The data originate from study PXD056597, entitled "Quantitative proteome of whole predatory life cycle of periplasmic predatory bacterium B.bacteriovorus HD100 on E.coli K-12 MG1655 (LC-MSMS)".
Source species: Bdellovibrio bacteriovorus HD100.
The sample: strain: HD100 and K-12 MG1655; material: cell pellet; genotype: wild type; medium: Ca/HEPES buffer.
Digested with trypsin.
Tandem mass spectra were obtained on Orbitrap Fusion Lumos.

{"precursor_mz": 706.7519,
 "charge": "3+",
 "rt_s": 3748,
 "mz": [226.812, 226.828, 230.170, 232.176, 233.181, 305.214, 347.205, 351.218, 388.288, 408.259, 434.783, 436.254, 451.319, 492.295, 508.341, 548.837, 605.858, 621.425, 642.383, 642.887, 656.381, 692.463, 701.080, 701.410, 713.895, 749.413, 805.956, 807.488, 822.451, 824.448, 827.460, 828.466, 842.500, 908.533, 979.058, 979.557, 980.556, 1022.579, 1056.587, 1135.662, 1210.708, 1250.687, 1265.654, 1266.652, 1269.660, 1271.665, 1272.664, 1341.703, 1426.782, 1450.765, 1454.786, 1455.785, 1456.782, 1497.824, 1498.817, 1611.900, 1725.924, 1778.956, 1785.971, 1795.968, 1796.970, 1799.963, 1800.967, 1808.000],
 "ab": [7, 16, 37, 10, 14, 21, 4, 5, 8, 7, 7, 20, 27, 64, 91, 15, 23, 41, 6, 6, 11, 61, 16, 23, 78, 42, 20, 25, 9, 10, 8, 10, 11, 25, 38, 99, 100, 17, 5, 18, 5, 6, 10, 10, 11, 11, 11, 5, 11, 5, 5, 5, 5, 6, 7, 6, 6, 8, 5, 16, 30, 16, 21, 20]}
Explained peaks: {"whole tag": 305.214, "a1": 408.259, "b2²⁺": 434.783, "b1": 436.254, "y1": 451.319, "b3²⁺": 492.295, "y2": 508.341, "b4²⁺": 548.837, "b5²⁺": 605.858, "y3": 621.425, "b6²⁺": 656.381, "y4": 692.463, "parent-NH3³⁺": 701.080, "parent-NH3³⁺ M+1": 701.410, "b7²⁺": 713.895, "b8²⁺": 749.413, "b9²⁺": 805.956, "y5": 807.488, "y6": 908.533, "y7": 1022.579, "y8": 1135.662, "b5": 1210.708, "y9": 1250.687, "b7": 1426.782, "b8": 1497.824, "b8 M+1": 1498.817}
Potential peptides:
#1 (tmtpro)-MK(tmtpro)DLNTDALGK(tmtpro) (0.99)
Molecular formula: C74[13C]21H163N17[15N]6O27S; Precursor error: +0.1 ppm; Matched intensity: 53%; Bond coverage: 10 of 10; Neutral mass: 2117.234 Da